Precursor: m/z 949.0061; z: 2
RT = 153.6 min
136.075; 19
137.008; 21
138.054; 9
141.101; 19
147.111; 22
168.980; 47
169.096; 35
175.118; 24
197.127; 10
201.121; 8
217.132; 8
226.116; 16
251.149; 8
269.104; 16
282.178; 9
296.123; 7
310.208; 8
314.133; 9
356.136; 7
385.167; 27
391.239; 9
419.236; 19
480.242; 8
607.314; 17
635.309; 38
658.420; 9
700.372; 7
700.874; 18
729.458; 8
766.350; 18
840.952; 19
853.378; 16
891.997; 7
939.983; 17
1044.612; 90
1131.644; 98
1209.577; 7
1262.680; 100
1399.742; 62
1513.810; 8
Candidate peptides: {"DTPALHMSPFAAGVTLLR": 0.99}
Mods: none
Formula: C85H137N23O24S
Calculated monoisotopic mass: 1895.9928 Da
Cleavages seen: 10 of 17
Protein match: Protein phosphatase 1 regulatory subunit 17 (PPP1R17, G7MLJ2)
Location: 118-135
Precursor neutral mass: 1895.998 Da
Order not fixed by the main ion series: D1-T2, P9-A11, G13-L17
What each peak is:
141.101: internal PA-CO
169.096: internal PA
175.118: y1
201.121: internal VT
251.149: internal LH
269.104: internal HM
282.178: internal PAL
296.123: b3-H2O
314.133: b3
356.136: internal HMS
385.167: b4
419.236: internal PALH
480.242: b5-H2O
607.314: a6
635.309: b6
658.420: y6
700.372: y13²⁺
729.458: y7
766.350: b7
840.952: y16²⁺
853.378: b8
939.983: parent-H2O²⁺
1044.612: y10
1131.644: y11
1262.680: y12
1399.742: y13

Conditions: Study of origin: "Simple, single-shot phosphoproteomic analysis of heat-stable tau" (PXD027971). Organisms in this study: Macaca mulatta and Rattus norvegicus. Sample details: material: dorsolateral prefrontal cortex; time: 15.5 years of age; age group: young; extract: heat-stable fraction, total lysate (unenriched). The sample was digested using trypsin. The instrument used was Q Exactive.